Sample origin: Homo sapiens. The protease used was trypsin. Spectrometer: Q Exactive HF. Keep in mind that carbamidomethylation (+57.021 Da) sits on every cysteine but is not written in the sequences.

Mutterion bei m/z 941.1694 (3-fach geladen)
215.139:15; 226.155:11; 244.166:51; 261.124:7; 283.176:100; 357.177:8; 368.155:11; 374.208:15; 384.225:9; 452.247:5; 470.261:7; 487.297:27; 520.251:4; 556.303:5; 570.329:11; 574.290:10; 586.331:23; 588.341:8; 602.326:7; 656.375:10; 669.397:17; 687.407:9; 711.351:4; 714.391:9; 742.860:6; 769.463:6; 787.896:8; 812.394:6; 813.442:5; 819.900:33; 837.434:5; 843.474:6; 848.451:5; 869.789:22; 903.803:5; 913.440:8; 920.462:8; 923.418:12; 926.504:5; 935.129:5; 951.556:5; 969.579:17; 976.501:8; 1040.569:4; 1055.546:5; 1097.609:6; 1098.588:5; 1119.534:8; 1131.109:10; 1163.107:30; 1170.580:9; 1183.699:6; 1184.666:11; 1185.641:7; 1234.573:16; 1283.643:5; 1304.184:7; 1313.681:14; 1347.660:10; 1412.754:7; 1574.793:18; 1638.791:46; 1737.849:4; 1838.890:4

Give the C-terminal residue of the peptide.
The residue is arginine (R).

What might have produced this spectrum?
#1 ITPGKPYILTVPGHLDEM[+15.9949]QLDIQAR: very strong

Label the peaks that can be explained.
283.176 int PGK
1638.791 y14
819.900 y14++
1163.107 y20++
487.297 y4
869.789 y23+++
1574.793 y14-CH4SO
669.397 b13++
1234.573 y10
374.208 y3
215.139 b2
1347.660 y11
656.375 int PGKPYI
687.407 int PYILTV
384.225 int TPGK
1170.580 y10-CH4SO
357.177 int QLD
976.501 y17++
1119.534 y9
787.896 y14-CH4SO++
588.341 int PYILT
1304.184 y23++
602.326 y5
470.261 int QLDI
843.474 y7
1183.699 b11
742.860 y12++
926.504 y8-CH4SO
1055.546 y9-CH4SO
1838.890 y16
1737.849 y15
520.251 int PGHLD